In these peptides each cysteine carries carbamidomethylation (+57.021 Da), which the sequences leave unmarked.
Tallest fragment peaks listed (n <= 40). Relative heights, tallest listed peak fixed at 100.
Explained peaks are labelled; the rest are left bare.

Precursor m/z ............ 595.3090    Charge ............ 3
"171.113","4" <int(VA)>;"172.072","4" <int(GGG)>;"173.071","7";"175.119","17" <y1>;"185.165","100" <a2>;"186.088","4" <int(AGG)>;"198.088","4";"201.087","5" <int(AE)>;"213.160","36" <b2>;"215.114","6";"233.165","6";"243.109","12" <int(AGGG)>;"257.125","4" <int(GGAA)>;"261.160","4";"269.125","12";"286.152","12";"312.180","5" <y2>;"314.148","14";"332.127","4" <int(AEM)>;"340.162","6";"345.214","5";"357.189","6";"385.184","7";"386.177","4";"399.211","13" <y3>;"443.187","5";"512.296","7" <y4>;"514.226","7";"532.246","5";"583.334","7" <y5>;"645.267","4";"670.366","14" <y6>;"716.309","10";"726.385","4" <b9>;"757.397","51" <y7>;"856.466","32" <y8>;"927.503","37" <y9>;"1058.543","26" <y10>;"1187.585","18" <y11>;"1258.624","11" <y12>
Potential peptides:
1) LVAGGGAAEMAVSSALSHR	0.99
Modifications: none | Chemical formula: C74H126N24O25S | Mass error: +0.3 ppm | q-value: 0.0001 | Source protein: T-complex protein 1 subunit gamma (101744569, A0A8R1WM51) | Residues: 408-426 | Species: Bombyx mori | Stretches of unproven order: L1-V2, A3-A7

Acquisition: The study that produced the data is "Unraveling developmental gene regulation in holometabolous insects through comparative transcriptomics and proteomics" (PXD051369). The sample derives from Bombyx mori. Digestion of the proteins employed trypsin. Spectra from Orbitrap Exploris 480, fragmentation method HCD.